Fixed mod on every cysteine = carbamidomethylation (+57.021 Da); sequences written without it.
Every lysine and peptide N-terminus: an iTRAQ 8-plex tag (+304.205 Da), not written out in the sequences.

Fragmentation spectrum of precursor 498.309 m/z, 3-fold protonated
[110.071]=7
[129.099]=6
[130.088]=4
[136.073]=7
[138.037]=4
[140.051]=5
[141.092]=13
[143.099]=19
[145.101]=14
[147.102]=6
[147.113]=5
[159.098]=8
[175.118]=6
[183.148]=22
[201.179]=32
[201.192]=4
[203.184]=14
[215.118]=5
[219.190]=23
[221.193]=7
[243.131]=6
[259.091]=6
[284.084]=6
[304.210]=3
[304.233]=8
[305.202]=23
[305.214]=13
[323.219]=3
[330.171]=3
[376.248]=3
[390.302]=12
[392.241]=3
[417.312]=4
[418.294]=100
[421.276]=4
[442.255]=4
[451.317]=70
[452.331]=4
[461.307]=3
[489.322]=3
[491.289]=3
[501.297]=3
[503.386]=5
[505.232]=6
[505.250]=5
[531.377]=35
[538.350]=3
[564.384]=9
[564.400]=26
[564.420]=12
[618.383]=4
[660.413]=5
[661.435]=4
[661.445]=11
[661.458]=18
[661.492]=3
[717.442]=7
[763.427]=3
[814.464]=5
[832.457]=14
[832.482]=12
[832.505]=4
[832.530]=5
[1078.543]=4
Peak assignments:
* 451.317 = y1
* 564.400 = y2
* 661.458 = y3
* 418.294 = b1
* 531.377 = b2
* 660.413 = b3
* 717.442 = b4
* 832.482 = b5
* 814.464 = b5-H2O
* 390.302 = a1
* 503.386 = a2
* 243.131 = int LE
* 305.214 = whole tag
Best candidate: LLEGDPLK
Match confidence: 0.99
PTMs: only the fixed ones
Calculated monoisotopic mass: 1491.9122 Da
Order not shown by the fragments: none

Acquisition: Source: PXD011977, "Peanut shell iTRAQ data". The origin of the sample is Arachis hypogaea. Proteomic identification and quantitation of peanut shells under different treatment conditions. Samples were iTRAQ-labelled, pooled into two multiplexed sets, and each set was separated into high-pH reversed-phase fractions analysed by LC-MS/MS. Recorded for this sample: run type: fraction series; material: shell; extract: high-pH reversed-phase peptide fraction; itraq channels: mixed treatment conditions. The proteins underwent trypsin digestion. Data acquired on TripleTOF 5600.